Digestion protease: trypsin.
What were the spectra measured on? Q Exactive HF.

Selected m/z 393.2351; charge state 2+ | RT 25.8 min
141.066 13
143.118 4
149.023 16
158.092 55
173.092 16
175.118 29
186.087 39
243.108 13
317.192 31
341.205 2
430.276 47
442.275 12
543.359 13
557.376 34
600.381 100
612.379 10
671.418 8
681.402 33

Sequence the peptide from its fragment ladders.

Taking the precursor at m/z 393.2351 with its charge of 2+, we get a neutral mass of 784.456 Da.

y ions, from the C-terminus, starting at water plus a proton (19.018):
y1 175.118: +156.100 = R
y3 317.192: +142.074 = perhaps A + A
y4 430.276: +113.084 = L/I
y5 543.359: +113.083 = L/I
y6 600.381: +57.022 = G
y7 671.418: +71.037 = A
Mass difference, last y ion to MH+: 114.04 = N

Reading the b ions from the N-terminus, with a proton (1.007) as the start:
b2 186.087: +185.080 = a gap consistent with A + N, or G + Q
b3 243.108: +57.021 = G

The steps fix NAGLL(142.074 Da)R, where a mass stands for residues that they leave open. Read L as L or I.

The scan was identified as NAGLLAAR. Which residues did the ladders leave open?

- AA: calculated 142.074, observed 142.074
Peptide mass: 784.456 Da (calculated).

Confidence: 0.99
Marked peaks:
y6: 600.381
a2: 158.092
y4: 430.276
b2: 186.087
y3: 317.192
y1: 175.118
y5: 543.359
b3: 243.108
y7: 671.418